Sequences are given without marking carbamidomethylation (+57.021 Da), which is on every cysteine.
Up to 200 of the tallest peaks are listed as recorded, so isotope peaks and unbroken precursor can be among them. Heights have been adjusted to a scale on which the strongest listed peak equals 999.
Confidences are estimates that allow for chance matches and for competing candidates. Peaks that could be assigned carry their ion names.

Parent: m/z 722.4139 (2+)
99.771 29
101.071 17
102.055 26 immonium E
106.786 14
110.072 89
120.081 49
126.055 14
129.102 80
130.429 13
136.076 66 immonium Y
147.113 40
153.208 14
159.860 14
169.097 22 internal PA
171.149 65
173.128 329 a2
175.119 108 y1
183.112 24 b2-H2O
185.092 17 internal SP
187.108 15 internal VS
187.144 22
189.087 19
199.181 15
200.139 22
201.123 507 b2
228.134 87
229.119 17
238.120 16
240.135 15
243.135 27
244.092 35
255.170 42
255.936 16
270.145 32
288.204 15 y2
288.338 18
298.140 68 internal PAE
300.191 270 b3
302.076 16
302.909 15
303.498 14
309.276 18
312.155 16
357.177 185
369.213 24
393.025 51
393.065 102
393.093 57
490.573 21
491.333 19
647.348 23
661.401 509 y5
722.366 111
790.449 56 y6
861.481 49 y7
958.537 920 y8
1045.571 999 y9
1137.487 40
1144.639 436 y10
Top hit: SIVVSPAEPIYLR, 99%
Monoisotopic mass: 1442.8133 Da; Stretches of unproven order: S1-I2, P9-Y11

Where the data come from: Species: Schistosoma mansoni. Experimental condition: material: esophageal fragment; time: adult, 45 days after mouse infection. enzyme=trypsin.